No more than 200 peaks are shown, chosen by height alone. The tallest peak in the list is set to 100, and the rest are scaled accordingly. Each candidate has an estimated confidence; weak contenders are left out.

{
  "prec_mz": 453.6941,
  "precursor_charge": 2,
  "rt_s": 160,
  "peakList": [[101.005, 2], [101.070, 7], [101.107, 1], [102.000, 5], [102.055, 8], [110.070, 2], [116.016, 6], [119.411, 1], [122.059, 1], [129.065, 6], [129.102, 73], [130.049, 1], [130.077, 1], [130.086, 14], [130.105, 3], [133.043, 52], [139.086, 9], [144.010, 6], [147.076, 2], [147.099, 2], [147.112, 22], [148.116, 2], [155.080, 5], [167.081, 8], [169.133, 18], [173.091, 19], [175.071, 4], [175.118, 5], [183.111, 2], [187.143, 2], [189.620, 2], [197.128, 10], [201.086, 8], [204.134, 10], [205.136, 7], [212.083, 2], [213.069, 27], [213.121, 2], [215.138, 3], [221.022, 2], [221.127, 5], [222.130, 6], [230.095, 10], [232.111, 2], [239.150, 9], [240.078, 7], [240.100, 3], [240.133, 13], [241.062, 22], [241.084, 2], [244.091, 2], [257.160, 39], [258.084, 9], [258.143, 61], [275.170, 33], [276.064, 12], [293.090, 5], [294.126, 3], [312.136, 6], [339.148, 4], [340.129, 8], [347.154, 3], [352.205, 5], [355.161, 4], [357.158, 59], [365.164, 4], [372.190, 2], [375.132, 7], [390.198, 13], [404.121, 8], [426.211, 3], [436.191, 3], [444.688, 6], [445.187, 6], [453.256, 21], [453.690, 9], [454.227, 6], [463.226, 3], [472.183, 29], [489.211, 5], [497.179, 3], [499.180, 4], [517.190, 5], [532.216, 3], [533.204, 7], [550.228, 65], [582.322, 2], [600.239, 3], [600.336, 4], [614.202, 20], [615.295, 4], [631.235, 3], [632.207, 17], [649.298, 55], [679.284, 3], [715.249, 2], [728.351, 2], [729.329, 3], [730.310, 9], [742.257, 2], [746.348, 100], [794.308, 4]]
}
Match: C[Carbamidomethyl]PVC[Carbamidomethyl]DQK
How sure: 0.99
Theoretical neutral mass: 905.3735 Da; Precursor mass error: +0.1 ppm; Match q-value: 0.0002; Precursor neutral mass: 905.374 Da; Order not shown by the fragments: none
Peaks accounted for: imm Q = 101.070; imm K = 101.107; y1-H2O = 129.102; y1-NH3 = 130.086; a1 = 133.043; y1 = 147.112; y1 iso1 = 148.116; int. PV-CO = 169.133; int. PV = 197.128; a2 = 230.095; b2-H2O = 240.078; int. DQ = 244.091; y2-H2O = 257.160; y2-NH3 = 258.143; y2 = 275.170; int. C[Carbamidomethyl]D = 276.064; b3-H2O = 339.148; b3 = 357.158; y6-NH3++ = 365.164; y3-H2O = 372.190; int. VC[Carbamidomethyl]D = 375.132; y3 = 390.198; int. C[Carbamidomethyl]DQ = 404.121; parent-H2O++ = 444.688; parent-H2O++ iso1 = 445.187; parent++ = 453.690; int. PVC[Carbamidomethyl]D = 472.183; b4-H2O = 499.180; b4 = 517.190; y4-H2O = 532.216; y4-NH3 = 533.204; y4 = 550.228; int. PVC[Carbamidomethyl]DQ = 600.239; b5-H2O = 614.202; y5 = 649.298; y6-NH3 = 729.329; b6-H2O = 742.257; y6 = 746.348

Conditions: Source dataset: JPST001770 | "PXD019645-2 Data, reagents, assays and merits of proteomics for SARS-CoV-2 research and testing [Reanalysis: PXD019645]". Proteins were digested with trypsin. Measured on Orbitrap Fusion Lumos.